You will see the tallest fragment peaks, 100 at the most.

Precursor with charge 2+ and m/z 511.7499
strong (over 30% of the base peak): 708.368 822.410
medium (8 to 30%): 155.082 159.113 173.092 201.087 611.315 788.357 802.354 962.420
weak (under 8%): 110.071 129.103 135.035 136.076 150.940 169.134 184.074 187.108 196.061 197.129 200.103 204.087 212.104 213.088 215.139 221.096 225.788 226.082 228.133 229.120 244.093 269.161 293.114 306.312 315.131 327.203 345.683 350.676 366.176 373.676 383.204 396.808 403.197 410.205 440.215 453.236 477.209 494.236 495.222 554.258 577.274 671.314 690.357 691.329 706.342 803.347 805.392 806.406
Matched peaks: 110.071: immonium H | 169.134: internal PV-CO | 173.092: a2 | 197.129: internal PV | 201.087: b2 | 212.104: internal NP | 226.082: internal EN-H2O | 229.120: internal VE | 244.093: internal EN | 269.161: y2 | 315.131: b3 | 345.683: y6-H2O²⁺ | 366.176: y3-NH3 | 383.204: y3 | 403.197: y7-NH3²⁺ | 440.215: internal ENPV | 494.236: y4-H2O | 495.222: y4-NH3 | 577.274: internal PVENH | 611.315: y5 | 690.357: y6-H2O | 708.368: y6 | 805.392: y7-NH3 | 822.410: y7
Best candidate: AENPVENHI
Confidence: almost certain, 99%
Modified residues: none; Monoisotopic mass: 1021.4829 Da; Precursor mass error: +2.3 ppm; Bonds covered: 5 of 8; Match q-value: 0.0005; From protein: DDB1- and CUL4-associated factor 6 (DCAF6, Q58WW2); Order not shown by the fragments: A1-E2, V5-E6, H8-I9

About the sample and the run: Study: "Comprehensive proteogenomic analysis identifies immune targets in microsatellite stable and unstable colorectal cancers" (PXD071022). Organism: Homo sapiens. These are peptides measured without any protease digest. Source instrument: Orbitrap Ascend.